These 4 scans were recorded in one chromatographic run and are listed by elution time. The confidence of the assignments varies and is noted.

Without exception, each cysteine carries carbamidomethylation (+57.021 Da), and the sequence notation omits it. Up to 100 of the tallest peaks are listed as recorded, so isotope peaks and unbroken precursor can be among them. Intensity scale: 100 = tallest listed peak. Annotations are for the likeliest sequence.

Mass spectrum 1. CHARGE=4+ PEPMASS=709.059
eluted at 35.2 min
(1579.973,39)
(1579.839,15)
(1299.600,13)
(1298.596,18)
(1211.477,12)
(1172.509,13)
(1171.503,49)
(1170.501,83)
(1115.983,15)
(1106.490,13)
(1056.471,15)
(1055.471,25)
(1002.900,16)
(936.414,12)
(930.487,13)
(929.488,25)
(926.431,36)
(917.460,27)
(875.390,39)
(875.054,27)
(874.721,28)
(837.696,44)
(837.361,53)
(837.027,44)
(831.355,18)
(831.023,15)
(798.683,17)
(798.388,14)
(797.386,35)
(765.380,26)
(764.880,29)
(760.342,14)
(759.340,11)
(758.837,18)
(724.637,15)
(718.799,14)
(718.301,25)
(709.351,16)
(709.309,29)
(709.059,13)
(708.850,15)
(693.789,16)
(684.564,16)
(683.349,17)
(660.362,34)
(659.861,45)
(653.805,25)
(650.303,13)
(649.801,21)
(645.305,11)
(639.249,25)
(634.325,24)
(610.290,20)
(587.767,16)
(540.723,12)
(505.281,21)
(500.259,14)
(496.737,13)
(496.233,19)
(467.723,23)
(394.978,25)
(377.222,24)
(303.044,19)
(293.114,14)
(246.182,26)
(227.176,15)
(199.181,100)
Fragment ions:
199.181  a2
227.176  b2
246.182  y2
293.114  int. EY
377.222  y3
467.723  b8-H3PO4²⁺
496.233  b9-H3PO4²⁺
496.737  b9-H3PO4²⁺ iso1
505.281  y4
610.290  b11-H3PO4²⁺
634.325  y5
649.801  y10²⁺
650.303  y10²⁺ iso1
653.805  b12-H3PO4²⁺
684.564  precursor-H3PO4⁴⁺
693.789  b12-H2O²⁺
709.059  precursor⁴⁺
709.309  precursor⁴⁺ iso1
758.837  y12²⁺
759.340  y12²⁺ iso1
797.386  y6
798.388  y6 iso1
926.431  y7
1055.471  y8
1056.471  y8 iso1
1115.983  b19-H3PO4²⁺
1170.501  y9
1171.503  y9 iso1
1172.509  y9 iso2
1298.596  y10
1299.600  y10 iso1
Peptide: LLDDRHDS[Phospho]GLDSMKDEEYEQMVK - 99%

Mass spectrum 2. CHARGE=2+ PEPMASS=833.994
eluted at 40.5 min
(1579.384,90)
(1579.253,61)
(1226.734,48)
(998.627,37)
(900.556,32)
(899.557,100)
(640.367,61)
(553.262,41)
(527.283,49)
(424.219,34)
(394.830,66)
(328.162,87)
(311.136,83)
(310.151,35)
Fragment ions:
310.151  b3-H2O
311.136  b3-NH3
328.162  b3
424.219  b4-NH3
527.283  int. PSASAL
553.262  b5-NH3
899.557  y9
900.556  y9 iso1
998.627  y10
1226.734  y12
Peptide: QAQIEVVPSASALIIK - 90%

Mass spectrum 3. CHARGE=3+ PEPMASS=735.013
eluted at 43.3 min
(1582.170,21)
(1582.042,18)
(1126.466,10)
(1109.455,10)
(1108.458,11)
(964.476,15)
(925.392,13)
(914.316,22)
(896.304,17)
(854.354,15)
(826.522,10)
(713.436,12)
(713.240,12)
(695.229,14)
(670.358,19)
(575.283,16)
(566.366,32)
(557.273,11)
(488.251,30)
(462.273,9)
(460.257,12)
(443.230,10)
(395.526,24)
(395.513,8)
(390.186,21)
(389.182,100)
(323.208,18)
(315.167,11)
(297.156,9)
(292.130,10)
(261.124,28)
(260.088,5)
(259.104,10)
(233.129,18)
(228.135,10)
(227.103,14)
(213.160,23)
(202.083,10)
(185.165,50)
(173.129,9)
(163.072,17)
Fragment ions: nothing assigned
Peptide: no reliable match

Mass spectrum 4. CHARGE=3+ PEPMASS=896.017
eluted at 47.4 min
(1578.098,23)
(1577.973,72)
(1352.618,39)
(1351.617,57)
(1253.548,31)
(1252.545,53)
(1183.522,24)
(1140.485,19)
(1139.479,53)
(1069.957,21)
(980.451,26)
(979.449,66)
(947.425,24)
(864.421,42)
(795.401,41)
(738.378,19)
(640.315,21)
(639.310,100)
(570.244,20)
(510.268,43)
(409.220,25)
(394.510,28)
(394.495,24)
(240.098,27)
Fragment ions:
240.098  b2
409.220  y3
510.268  y4
570.244  y10-H3PO4²⁺
639.310  y5
640.315  y5 iso1
738.378  y6
795.401  y7
864.421  y8-H3PO4
979.449  y9-H3PO4
980.451  y9-H3PO4 iso1
1139.479  y10-H3PO4
1140.485  y10-H3PO4 iso1
1183.522  b10
1252.545  b11-H3PO4
1253.548  b11-H3PO4 iso1
1351.617  b12-H3PO4
1352.618  b12-H3PO4 iso1
Peptide: [Gln->pyro-Glu]-QQIDELRDSDS[Phospho]VCDS[Phospho]GVETSFR - 80%; else [Gln->pyro-Glu]-QQIDELRDS[Phospho]DSVCDS[Phospho]GVETSFR - 15%
Too few site-determining ions to place the modification firmly.

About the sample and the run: Source organism: Homo sapiens. Sample conditions: strain: U2OS; material: cells; genotype: stable HA-RelA expression; treatment: etoposide; dose: 50 µM; time: 120 min; medium: DMEM with 10% FBS; extract: anti-HA RelA immunoprecipitation, TiO2 phosphopeptide enrichment. enzyme=trypsin. Note that the data were acquired on Q Exactive HF with HCD fragmentation.